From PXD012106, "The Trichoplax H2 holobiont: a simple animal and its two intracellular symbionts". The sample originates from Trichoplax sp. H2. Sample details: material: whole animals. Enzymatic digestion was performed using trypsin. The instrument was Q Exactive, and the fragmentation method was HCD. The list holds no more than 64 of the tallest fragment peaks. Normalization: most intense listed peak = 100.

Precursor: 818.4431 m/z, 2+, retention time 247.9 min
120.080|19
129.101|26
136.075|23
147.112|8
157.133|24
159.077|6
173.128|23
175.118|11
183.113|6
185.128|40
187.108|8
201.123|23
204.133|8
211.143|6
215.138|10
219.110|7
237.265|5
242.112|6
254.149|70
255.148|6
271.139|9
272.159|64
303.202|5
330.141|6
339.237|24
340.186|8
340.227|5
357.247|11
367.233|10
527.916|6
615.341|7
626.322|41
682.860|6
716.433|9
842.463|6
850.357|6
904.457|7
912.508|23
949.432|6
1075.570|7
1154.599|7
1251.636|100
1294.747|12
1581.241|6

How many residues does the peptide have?
Number of residues: 16.

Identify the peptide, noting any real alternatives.
IASLPGSYMVSQVVGK - almost certain, 99%

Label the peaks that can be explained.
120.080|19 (?)
129.101|26 (y1-H2O)
136.075|23 (Y immonium)
147.112|8 (y1)
157.133|24 (a2)
159.077|6 (AS internal)
173.128|23 (SL-CO internal)
175.118|11 (?)
183.113|6 (SL-H2O internal)
185.128|40 (b2)
187.108|8 (y2-NH3)
201.123|23 (SL internal)
204.133|8 (y2)
211.143|6 (LP internal)
215.138|10 (?)
219.110|7 (?)
237.265|5 (?)
242.112|6 (PGS internal)
254.149|70 (b3-H2O)
255.148|6 (?)
271.139|9 (?)
272.159|64 (b3)
303.202|5 (y3)
330.141|6 (?)
339.237|24 (?)
340.186|8 (?)
340.227|5 (?)
357.247|11 (?)
367.233|10 (b4-H2O)
527.916|6 (?)
615.341|7 (?)
626.322|41 (y12^2+)
682.860|6 (y13^2+)
716.433|9 (y7)
842.463|6 (?)
850.357|6 (?)
904.457|7 (?)
912.508|23 (?)
949.432|6 (?)
1075.570|7 (?)
1154.599|7 (?)
1251.636|100 (y12)
1294.747|12 (?)
1581.241|6 (?)

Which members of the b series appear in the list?
b2 and b3.